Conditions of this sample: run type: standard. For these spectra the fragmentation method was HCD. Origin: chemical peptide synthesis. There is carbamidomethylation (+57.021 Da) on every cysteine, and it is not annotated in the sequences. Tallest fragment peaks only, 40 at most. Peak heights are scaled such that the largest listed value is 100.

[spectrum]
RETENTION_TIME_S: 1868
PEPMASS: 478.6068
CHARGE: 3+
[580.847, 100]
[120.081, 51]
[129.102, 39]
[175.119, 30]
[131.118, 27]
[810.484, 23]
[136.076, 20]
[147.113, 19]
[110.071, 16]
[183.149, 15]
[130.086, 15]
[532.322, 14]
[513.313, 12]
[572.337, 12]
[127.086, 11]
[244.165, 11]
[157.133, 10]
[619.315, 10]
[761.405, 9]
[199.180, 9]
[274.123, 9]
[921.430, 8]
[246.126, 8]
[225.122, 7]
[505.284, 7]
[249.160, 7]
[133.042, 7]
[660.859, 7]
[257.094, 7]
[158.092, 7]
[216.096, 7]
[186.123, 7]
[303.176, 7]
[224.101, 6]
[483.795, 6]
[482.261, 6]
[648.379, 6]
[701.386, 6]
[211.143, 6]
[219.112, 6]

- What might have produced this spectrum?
  LCPPRPTVPLGAR [high, 99%]

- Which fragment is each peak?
  580.847	y11²⁺
175.119	y1
810.484	y8
532.322	y10²⁺
513.313	y5
572.337	y11-NH3²⁺
274.123	b2
246.126	a2
133.042	C(cam) immonium
660.859	y12²⁺
158.092	y1-NH3
303.176	y3
483.795	y9²⁺
648.379	int. PPRPTV